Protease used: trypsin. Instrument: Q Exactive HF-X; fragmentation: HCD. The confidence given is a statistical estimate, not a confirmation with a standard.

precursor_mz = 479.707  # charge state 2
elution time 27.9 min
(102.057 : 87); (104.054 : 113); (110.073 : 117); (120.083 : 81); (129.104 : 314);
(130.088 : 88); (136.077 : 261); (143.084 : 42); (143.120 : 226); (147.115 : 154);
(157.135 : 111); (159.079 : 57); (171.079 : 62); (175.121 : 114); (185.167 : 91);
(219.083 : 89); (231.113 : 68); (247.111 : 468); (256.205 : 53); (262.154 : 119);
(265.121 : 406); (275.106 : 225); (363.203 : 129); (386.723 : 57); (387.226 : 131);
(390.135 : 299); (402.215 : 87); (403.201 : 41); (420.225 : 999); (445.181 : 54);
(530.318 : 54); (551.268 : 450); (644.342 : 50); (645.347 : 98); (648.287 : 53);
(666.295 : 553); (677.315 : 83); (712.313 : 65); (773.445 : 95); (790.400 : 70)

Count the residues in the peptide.
Residue count: 8.

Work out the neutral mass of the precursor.
Neutral mass: 957.399 Da; formula: (m/z − 1.00728) × 2.

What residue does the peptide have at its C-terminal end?
It is arginine (R).

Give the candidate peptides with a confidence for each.
1. EYDMGTSR, probability 0.99

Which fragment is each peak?
102.06 = a1+; 104.05 = immonium M; 136.08 = immonium Y; 159.08 = int GT; 175.12 = y1+; 262.15 = y2+; 265.12 = a2+; 275.11 = b2-H2O+; 363.20 = y3+; 390.14 = b3-H2O+; 402.22 = y4-H2O+; 403.20 = y4-NH3+; 420.23 = y4+; 551.27 = y5+; 648.29 = y6-H2O+; 666.30 = y6+

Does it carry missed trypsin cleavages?
Zero missed sites.

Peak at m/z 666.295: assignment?
The identity of the m/z 666.295 peak is y6+: the last 6 residues (DMGTSR), charge 1+.

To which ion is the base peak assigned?
What appears at m/z 420.225 is y4+, namely the last 4 residues (GTSR), charge 1+.